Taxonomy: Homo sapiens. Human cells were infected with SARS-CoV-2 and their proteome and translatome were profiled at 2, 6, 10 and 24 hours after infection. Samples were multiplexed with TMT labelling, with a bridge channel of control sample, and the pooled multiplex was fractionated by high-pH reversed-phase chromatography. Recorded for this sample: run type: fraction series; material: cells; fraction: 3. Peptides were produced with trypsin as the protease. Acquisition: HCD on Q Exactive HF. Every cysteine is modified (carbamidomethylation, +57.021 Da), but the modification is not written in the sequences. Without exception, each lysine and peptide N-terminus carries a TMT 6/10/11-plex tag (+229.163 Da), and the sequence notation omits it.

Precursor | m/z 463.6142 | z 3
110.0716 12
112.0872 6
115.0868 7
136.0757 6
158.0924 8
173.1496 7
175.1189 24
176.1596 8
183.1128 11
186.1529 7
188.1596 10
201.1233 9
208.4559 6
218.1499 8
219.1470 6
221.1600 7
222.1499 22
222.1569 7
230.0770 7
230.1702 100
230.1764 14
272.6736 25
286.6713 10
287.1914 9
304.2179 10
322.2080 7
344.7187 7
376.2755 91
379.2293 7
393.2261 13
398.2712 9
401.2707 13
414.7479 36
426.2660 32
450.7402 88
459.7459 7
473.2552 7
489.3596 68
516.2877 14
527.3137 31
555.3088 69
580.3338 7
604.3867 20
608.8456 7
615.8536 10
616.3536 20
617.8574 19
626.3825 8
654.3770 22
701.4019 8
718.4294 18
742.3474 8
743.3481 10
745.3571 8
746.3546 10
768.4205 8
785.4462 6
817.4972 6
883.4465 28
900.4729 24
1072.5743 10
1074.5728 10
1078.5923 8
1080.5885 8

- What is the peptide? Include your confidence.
  GREVNDLK - 99%

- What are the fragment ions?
  - Imm-R-NH3, 112.0872
- b2++, 222.1499
- int ND, 230.0770
- whole tag, 230.1702
- b3++, 286.6713
- b1, 287.1914
- y1, 376.2755
- b5++, 393.2261
- b2-NH3, 426.2660
- b6++, 450.7402
- y2, 489.3596
- b3-NH3, 555.3088
- y3, 604.3867
- b4-NH3, 654.3770
- y4-NH3, 701.4019
- y4, 718.4294
- b5-NH3, 768.4205
- b5, 785.4462
- y5, 817.4972
- b6-NH3, 883.4465
- b6, 900.4729

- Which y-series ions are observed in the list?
  y1, y2, y3, y4 and y5.